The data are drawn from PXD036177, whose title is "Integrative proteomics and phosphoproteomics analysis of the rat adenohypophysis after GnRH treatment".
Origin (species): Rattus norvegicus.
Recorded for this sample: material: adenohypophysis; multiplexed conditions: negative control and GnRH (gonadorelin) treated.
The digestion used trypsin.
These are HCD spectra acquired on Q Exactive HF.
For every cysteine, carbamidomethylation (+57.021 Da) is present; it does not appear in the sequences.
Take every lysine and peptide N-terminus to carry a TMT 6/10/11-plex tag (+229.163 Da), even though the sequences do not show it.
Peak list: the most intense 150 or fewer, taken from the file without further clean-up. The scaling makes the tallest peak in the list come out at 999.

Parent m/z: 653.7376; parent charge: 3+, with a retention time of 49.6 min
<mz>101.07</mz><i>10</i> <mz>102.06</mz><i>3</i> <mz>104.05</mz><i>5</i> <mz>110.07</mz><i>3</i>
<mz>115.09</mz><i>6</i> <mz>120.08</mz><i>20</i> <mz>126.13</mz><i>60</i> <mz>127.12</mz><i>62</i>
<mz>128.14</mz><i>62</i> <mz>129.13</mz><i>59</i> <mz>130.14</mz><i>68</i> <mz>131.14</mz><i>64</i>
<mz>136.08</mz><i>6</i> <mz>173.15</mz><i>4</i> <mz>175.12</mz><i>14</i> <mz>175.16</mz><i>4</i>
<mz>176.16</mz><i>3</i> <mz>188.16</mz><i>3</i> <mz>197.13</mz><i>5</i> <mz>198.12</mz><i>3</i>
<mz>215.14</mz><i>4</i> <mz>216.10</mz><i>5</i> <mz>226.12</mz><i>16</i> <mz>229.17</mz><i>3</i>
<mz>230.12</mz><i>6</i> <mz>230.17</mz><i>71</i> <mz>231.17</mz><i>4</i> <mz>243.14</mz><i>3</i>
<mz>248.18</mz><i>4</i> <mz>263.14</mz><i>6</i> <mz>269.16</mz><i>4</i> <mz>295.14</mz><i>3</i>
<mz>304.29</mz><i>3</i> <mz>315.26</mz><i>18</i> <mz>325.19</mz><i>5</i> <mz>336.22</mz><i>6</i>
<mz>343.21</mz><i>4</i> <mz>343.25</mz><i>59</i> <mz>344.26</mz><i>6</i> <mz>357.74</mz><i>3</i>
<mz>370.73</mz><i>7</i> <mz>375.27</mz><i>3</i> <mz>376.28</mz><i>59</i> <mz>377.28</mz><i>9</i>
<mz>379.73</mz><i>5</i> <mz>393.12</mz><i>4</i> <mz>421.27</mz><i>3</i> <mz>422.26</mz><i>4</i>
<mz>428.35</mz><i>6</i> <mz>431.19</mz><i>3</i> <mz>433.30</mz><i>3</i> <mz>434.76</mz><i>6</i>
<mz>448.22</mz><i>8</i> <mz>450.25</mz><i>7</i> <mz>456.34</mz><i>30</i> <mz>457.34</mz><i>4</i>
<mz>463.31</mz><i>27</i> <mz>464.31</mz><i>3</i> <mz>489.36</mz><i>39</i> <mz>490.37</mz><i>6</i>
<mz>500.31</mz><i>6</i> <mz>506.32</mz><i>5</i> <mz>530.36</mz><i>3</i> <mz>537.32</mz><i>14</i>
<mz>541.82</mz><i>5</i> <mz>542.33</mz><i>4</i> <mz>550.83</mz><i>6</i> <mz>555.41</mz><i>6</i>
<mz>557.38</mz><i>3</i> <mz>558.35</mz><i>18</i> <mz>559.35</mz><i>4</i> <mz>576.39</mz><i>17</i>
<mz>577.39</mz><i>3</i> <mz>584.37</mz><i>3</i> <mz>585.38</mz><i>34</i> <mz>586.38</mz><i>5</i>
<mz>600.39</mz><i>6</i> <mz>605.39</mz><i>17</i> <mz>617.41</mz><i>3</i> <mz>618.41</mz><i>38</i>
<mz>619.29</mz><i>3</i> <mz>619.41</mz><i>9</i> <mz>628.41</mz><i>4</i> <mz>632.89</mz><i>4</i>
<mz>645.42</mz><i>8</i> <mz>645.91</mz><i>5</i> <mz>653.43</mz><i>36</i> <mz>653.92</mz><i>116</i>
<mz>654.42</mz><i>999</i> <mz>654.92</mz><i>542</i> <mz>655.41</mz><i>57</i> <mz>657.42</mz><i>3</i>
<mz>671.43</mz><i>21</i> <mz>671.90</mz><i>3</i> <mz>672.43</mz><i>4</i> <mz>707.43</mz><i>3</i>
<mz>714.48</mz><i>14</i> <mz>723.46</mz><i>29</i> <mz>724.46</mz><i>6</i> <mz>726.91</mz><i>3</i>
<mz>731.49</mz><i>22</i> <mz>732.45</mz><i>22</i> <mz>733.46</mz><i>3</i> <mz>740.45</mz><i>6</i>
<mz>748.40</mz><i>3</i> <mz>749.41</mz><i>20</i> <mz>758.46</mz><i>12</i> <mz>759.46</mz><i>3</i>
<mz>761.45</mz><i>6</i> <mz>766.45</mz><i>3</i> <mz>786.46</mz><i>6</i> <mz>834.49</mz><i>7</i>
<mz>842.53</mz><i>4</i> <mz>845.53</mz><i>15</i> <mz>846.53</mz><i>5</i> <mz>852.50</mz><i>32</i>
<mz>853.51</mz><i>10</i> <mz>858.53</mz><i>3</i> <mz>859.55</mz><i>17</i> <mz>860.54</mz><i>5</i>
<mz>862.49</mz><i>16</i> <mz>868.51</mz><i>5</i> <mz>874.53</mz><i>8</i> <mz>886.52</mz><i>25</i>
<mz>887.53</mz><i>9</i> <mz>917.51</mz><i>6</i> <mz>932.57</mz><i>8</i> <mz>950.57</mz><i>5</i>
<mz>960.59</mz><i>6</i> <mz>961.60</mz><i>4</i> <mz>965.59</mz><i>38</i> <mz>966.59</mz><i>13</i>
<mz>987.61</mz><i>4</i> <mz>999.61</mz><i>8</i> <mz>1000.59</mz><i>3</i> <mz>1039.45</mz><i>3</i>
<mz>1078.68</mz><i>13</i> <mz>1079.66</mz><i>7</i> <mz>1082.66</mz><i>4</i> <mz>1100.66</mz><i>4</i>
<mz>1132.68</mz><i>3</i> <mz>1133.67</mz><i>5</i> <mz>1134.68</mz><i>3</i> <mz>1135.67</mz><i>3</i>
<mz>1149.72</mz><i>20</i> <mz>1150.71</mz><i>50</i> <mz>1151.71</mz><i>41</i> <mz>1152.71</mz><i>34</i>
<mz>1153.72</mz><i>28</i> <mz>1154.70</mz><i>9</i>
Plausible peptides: {"ISQLSQLTQLELK": "99%"}
Modifications: only the fixed ones
Chemical formula: C82[13C]8H157N19[15N]2O26
Error: +4.7 ppm
Matched intensity: 25%
Bonds covered: 11 of 12
Protein: Volume-regulated anion channel subunit LRRC8D (Lrrc8d, Q5U308)
Organism: Rattus norvegicus
Order not shown by the fragments: S2-Q3
Fragment annotation: 101.07 immonium Q, 102.06 immonium E, 126.13 tag reporter, 127.12 tag reporter, 128.14 tag reporter, 129.13 tag reporter, 130.14 tag reporter, 131.14 tag reporter, 230.17 cleaved tag, 231.17 cleaved tag+i, 315.26 a1, 343.25 b1, 344.26 b1+i, 376.28 y1, 377.28 y1+i, 421.27 y5-H2O(2+), 489.36 y2, 490.37 y2+i, 558.35 b3, 559.35 b3+i, 600.39 y3-H2O, 618.41 y3, 619.41 y3+i, 671.43 b4, 672.43 b4+i, 731.49 y4, 740.45 b5-H2O, 758.46 b5, 759.46 b5+i, 842.53 y5-NH3, 858.53 a6, 859.55 y5, 860.54 y5+i, 868.51 b6-H2O, 886.52 b6, 887.53 b6+i, 999.61 b7, 1100.66 b8
Likely also present: LIEFLSK/2 at m/z 654.42, with 456.34 b2, 463.31 y2, 576.39 y3, 585.38 b3, 723.46 y4, 732.45 b4, 845.53 b5, 852.50 y5, 932.57 b6, 965.59 y6